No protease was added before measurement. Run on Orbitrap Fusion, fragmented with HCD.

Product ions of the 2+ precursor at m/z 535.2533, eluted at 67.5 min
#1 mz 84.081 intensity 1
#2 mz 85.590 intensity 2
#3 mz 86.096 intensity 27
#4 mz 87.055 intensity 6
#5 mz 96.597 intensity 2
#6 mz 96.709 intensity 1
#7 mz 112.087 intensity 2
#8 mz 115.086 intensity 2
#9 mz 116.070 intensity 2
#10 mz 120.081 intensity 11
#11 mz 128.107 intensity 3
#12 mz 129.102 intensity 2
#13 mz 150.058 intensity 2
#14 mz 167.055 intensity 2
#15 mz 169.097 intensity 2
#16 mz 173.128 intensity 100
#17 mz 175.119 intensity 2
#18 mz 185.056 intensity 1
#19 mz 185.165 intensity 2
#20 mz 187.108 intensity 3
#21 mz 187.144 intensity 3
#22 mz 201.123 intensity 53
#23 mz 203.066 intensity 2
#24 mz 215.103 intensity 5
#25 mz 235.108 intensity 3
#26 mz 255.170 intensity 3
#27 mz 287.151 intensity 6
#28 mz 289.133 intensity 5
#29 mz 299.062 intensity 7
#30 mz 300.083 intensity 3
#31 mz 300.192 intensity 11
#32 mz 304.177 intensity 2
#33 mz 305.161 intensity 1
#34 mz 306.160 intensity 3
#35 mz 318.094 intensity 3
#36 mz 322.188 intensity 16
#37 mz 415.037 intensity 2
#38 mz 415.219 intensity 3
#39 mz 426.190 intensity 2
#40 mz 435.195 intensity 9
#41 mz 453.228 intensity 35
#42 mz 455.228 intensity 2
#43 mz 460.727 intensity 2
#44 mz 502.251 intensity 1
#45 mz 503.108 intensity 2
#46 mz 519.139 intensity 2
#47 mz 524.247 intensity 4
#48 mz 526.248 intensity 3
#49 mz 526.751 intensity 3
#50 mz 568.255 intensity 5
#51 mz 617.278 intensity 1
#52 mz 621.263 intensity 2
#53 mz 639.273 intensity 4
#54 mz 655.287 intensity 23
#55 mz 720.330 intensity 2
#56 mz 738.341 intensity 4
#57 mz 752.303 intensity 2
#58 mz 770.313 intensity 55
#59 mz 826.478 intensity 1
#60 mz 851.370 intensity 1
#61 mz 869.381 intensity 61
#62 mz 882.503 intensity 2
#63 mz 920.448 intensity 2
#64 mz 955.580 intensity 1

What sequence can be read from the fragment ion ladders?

The precursor ion (m/z 535.2533, charge 2+) has a neutral mass of 1068.492 Da.

y ladder, read from the C-terminal end, beginning with water plus a proton (19.018):
y1 150.058: +131.040 = M
y2 306.160: +156.102 = R
y3 453.228: +147.068 = F
y4 568.255: +115.027 = D
y5 655.287: +87.032 = S
y6 770.313: +115.026 = D
y7 869.381: +99.068 = V
From the last y ion up to MH+: 200.12 = maybe L/I + S, or T + V; order not shown

b series from the N-terminal end, starting value H+ (1.007):
b2 201.123: +200.116 = maybe L/I + S, or T + V; order not shown
b3 300.192: +99.069 = V
b4 415.219: +115.027 = D
b5 502.251: +87.032 = S
b6 617.278: +115.027 = D
b8 920.448: +303.170 = maybe F + R; order not shown
Remaining mass between the last b ion and MH+ - H2O: 131.04 = M

That gives [200.116]VDSDFRM; these steps do not settle the rest.

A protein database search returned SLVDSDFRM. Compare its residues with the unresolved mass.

SL accounts for the 200.116 gap (calc. 200.116).
Its calculated mass is 1068.491 Da, and the precursor gives 1068.492.

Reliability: 99%
Identified fragments:
* 86.096 = Imm-L/I
* 112.087 = Imm-R-NH3
* 120.081 = Imm-F
* 150.058 = y1+
* 173.128 = a2+
* 185.056 = DS-H2O internal
* 187.108 = VD-CO internal
* 201.123 = b2+
* 203.066 = DS internal
* 215.103 = VD internal
* 289.133 = y2-NH3+
* 300.083 = DSD-H2O internal
* 300.192 = b3+
* 304.177 = FR internal
* 306.160 = y2+
* 318.094 = DSD internal
* 415.219 = b4+
* 426.190 = y7-H2O++
* 435.195 = y7++
* 453.228 = y3+
* 460.727 = b8++
* 502.251 = b5+
* 526.248 = p-H2O++
* 526.751 = p-H2O++ 13C
* 568.255 = y4+
* 617.278 = b6+
* 655.287 = y5+
* 752.303 = y6-H2O+
* 770.313 = y6+
* 851.370 = y7-H2O+
* 869.381 = y7+
* 920.448 = b8+